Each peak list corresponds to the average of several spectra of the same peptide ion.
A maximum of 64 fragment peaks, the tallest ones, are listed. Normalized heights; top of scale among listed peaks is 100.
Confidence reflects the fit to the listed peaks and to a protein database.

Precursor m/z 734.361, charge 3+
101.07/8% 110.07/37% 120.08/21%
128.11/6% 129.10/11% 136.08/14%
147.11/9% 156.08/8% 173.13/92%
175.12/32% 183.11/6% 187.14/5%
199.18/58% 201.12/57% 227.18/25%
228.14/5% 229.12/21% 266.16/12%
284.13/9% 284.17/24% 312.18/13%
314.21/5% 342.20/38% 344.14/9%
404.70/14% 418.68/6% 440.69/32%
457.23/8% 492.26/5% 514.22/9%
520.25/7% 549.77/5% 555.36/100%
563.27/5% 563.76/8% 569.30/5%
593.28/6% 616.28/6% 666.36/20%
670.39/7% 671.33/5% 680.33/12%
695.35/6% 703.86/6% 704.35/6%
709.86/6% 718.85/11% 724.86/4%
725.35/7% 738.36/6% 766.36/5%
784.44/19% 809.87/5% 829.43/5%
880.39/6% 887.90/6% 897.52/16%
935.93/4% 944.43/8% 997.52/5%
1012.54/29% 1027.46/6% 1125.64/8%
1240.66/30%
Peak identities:
- 147.11: y1
- 284.17: y2
- 569.30: y5
- 666.36: y6
- 829.43: y7
- 718.85: y12++
- 887.90: y15++
- 944.43: y16++
- 201.12: b2
- 314.21: b3
- 880.39: b8
- 1027.46: b9
- 129.10: y1-H2O
- 266.16: y2-H2O
- 709.86: y12-H2O++
- 738.36: y13-H2O++
- 935.93: y16-NH3++
- 183.11: b2-H2O
- 173.13: a2
- 284.13: internal PGE
- 520.25: internal PGEVH
- 110.07: immonium H
- 120.08: immonium F
- 136.08: immonium Y
Peptide call: TVILNEGDFVVFYPGEVHK with a potassium ion in place of a proton (+37.956 Da) (unlocalised)
Posterior probability: 0.99

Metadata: The sample was obtained from Escherichia coli. Fragmentation: HCD.